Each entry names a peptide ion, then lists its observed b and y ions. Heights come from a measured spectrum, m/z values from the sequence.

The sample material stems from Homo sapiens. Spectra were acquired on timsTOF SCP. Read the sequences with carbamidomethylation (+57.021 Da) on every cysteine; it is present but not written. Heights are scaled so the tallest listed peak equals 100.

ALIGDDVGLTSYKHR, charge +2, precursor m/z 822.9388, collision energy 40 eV
(312.178, 51) = y2
(440.273, 30) = y3
(470.261, 30) = b5
(585.288, 50) = b6
(603.336, 53) = y4
(684.356, 39) = b7
(690.368, 100) = y5
(791.416, 22) = y6
(854.462, 46) = b9
(904.500, 39) = y7
(955.509, 82) = b10
(961.521, 38) = y8
(1060.590, 18) = y9

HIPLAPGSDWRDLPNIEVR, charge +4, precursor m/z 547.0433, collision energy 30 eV
(251.150, 19) = b2
(274.187, 32) = y2
(348.203, 41) = b3
(364.208, 64) = y6++
(387.219, 46) = b8++
(403.230, 46) = y3
(461.287, 52) = b4
(516.314, 67) = y4
(532.324, 66) = b5
(556.315, 49) = y9++
(629.377, 43) = b6
(630.357, 72) = y5
(649.354, 100) = y10++
(673.336, 69) = b12++
(706.868, 45) = y11++
(727.410, 65) = y6
(750.384, 57) = y12++
(778.894, 59) = y13++
(827.421, 36) = y14++
(840.494, 85) = y7
(862.939, 44) = y15++

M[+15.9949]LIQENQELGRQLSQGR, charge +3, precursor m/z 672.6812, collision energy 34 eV
(261.127, 29) = b2
(374.211, 27) = b3
(447.231, 17) = y4
(451.252, 49) = y8++
(502.269, 18) = b4
(507.794, 39) = y9++
(560.315, 16) = y5
(572.315, 24) = y10++
(636.344, 23) = y11++
(664.835, 30) = b11++
(688.374, 9) = y6
(693.366, 5) = y12++
(757.887, 15) = y13++
(821.916, 100) = y14++
(844.475, 17) = y7
(878.458, 70) = y15++
(935.000, 17) = y16++
(1002.456, 9) = b8
(1014.580, 15) = y9

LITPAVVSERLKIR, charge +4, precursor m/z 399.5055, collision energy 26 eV
(328.223, 26) = b3
(451.283, 100) = y7++
(496.313, 24) = b5
(500.817, 62) = y8++
(529.382, 29) = y4
(550.351, 71) = y9++
(585.870, 34) = y10++
(654.406, 36) = b12++

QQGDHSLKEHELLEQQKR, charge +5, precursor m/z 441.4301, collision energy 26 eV
(257.124, 100) = b2
(303.214, 53) = y2
(344.690, 62) = y5++
(429.173, 78) = b4
(431.272, 88) = y3
(457.775, 81) = y7++
(559.331, 42) = y4
(590.825, 61) = y9++
(655.347, 52) = y10++
(688.374, 26) = y5
(719.394, 46) = y11++
(801.458, 42) = y6
(914.542, 75) = y7
(1043.584, 58) = y8

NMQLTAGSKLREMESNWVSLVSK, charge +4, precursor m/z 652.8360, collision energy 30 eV
(234.145, 42) = y2
(246.091, 50) = b2
(333.213, 71) = y3
(374.149, 81) = b3
(446.297, 65) = y4
(533.329, 100) = y5
(632.398, 59) = y6
(640.321, 9) = y11++
(659.318, 30) = b6
(665.351, 47) = b12++
(838.908, 24) = b15++
(839.435, 38) = y14++
(895.930, 70) = b16++
(931.467, 38) = b9

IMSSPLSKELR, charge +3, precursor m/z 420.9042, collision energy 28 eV
(288.203, 49) = y2
(417.246, 49) = y3
(421.758, 74) = y7++
(465.274, 78) = y8++
(508.790, 37) = y9++
(545.341, 36) = y4
(632.373, 100) = y5
(745.457, 39) = y6
(842.509, 33) = y7

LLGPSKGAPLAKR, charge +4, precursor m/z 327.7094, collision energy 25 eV
(292.698, 100) = y5++
(303.214, 28) = y2
(374.251, 63) = y3
(487.335, 49) = y4
(584.388, 78) = y5
(655.425, 59) = y6
(712.446, 69) = y7
(840.541, 31) = y8
(927.573, 24) = y9

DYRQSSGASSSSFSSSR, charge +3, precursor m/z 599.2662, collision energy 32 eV
(262.151, 9) = y2
(279.098, 10) = b2
(282.132, 14) = b4++
(335.661, 19) = y6++
(349.183, 21) = y3
(397.675, 19) = b7++
(422.693, 13) = y8++
(433.194, 42) = b8++
(435.199, 11) = b3
(436.215, 59) = y4
(466.209, 13) = y9++
(476.710, 15) = b9++
(520.226, 10) = b10++
(530.239, 14) = y11++
(563.257, 13) = b4
(583.283, 27) = y5
(650.289, 29) = b5
(670.315, 100) = y6
(724.308, 11) = b14++
(737.321, 18) = b6
(757.348, 92) = y7
(759.351, 19) = y15++
(794.343, 41) = b7
(844.380, 50) = y8
(865.380, 31) = b8
(931.412, 21) = y9
(952.412, 2) = b9
(1002.449, 2) = y10
(1039.444, 14) = b10
(1059.470, 13) = y11
(1126.476, 11) = b11
(1213.508, 11) = b12

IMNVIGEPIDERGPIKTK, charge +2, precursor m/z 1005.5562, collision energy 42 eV
(248.160, 48) = y2
(359.175, 100) = b3
(376.255, 66) = y3
(458.243, 77) = b4
(571.327, 68) = b5
(1253.721, 44) = y11

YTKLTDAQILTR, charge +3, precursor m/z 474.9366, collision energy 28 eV
(276.167, 100) = y2
(389.251, 81) = y3
(393.213, 69) = b3
(502.335, 92) = y4
(506.297, 34) = b4
(607.345, 54) = b5
(630.370, 45) = y11++
(630.393, 21) = y5
(701.430, 48) = y6
(722.372, 38) = b6
(917.505, 58) = y8
(1030.589, 47) = y9

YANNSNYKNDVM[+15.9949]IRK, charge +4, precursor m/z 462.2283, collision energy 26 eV
(235.108, 52) = b2
(303.214, 22) = y2
(331.705, 57) = y5++
(349.151, 26) = b3
(389.218, 50) = y6++
(416.298, 41) = y3
(446.239, 61) = y7++
(463.194, 78) = b4
(510.287, 58) = y8++
(563.333, 70) = y4
(591.819, 69) = y9++
(648.840, 100) = y10++
(662.402, 44) = y5
(692.356, 62) = y11++
(749.378, 21) = y12++
(777.429, 96) = y6
(891.472, 52) = y7
(1019.567, 68) = y8

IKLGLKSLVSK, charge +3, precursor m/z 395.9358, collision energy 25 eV
(234.145, 54) = y2
(242.186, 44) = b2
(333.213, 56) = y3
(355.270, 89) = b3
(412.292, 39) = b4
(416.269, 82) = y8++
(446.297, 53) = y4
(472.811, 46) = y9++
(520.347, 31) = b10++
(533.329, 100) = y5
(536.858, 81) = y10++
(661.424, 64) = y6
(740.503, 42) = b7
(774.508, 55) = y7
(831.530, 8) = y8

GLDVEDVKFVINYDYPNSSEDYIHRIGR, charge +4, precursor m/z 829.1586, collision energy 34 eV
(286.140, 49) = b3
(345.224, 16) = y3
(376.238, 29) = y6++
(385.208, 65) = b4
(457.770, 34) = y7++
(501.326, 26) = y4
(502.258, 22) = b9++
(514.251, 16) = b5
(515.283, 16) = y8++
(551.793, 54) = b10++
(579.804, 20) = y9++
(608.335, 16) = b11++
(623.320, 38) = y10++
(629.278, 39) = b6
(638.385, 12) = y5
(665.356, 31) = b12++
(666.836, 30) = y11++
(723.858, 42) = y12++
(728.346, 57) = b7
(746.888, 22) = b13++
(751.469, 11) = y6
(772.384, 91) = y13++
(804.401, 3) = b14++
(853.916, 97) = y14++
(856.441, 17) = b8
(885.933, 17) = b15++
(911.429, 62) = y15++
(914.532, 16) = y7
(934.459, 13) = b16++
(992.961, 100) = y16++
(1003.509, 5) = b9
(1029.559, 6) = y8
(1049.983, 25) = y17++
(1102.578, 27) = b10
(1106.525, 4) = y18++
(1156.059, 14) = y19++
(1215.662, 17) = b11
(1229.593, 22) = y20++
(1329.705, 16) = b12